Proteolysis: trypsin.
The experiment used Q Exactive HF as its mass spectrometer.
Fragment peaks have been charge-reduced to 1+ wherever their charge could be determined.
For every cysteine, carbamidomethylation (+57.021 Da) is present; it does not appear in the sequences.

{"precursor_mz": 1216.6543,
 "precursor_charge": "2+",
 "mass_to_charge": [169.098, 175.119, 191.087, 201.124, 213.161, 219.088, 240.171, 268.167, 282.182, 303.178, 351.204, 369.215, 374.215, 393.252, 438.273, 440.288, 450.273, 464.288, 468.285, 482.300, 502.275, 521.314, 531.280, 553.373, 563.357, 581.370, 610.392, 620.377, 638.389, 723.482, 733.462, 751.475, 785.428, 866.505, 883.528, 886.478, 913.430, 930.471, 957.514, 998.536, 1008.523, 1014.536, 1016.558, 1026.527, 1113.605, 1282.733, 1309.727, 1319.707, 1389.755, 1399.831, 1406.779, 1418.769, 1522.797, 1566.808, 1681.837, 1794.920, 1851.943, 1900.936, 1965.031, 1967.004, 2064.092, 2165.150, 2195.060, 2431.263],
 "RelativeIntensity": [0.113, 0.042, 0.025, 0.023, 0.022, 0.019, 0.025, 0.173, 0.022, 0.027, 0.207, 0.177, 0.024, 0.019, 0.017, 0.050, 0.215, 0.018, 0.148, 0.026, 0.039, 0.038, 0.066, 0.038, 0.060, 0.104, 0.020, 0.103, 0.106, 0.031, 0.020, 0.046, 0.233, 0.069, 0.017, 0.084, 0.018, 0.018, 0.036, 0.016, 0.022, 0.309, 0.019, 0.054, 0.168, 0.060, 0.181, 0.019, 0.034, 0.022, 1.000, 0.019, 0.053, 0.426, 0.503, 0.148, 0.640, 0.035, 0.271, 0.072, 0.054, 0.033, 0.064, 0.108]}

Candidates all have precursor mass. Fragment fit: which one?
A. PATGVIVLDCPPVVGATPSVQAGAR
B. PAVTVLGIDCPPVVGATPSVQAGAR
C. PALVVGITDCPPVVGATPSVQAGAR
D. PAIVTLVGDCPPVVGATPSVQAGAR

Selected: B, PAVTVLGIDCPPVVGATPSVQAGAR. Matched b and y ions by option: 21 for A, 29 for B, 20 for C and 21 for D.

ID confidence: confident
Assignments:
175.12: y_1
303.18: y_3
374.22: y_4
502.28: y_5
785.43: y_8
886.48: y_9
957.51: y_10
1014.54: y_11
1113.61: y_12
1309.73: y_14
1406.78: y_15
1566.81: y_16
1681.84: y_17
1794.92: y_18
1851.94: y_19
1965.03: y_20
2064.09: y_21
2165.15: y_22
169.10: b_2
268.17: b_3
369.22: b_4
468.29: b_5
581.37: b_6
638.39: b_7
751.48: b_8
866.51: b_9
1026.53: b_10
1319.71: b_13
1418.77: b_14
1389.76: y_15-NH3
351.20: b_4-H2O
450.27: b_5-H2O
563.36: b_6-H2O
620.38: b_7-H2O
733.46: b_8-H2O
1008.52: b_10-H2O
240.17: a_3
440.29: a_5
553.37: a_6
610.39: a_7
723.48: a_8
998.54: a_10
201.12: internal VT
213.16: internal VL
393.25: internal PPVV
521.31: internal PPVVGA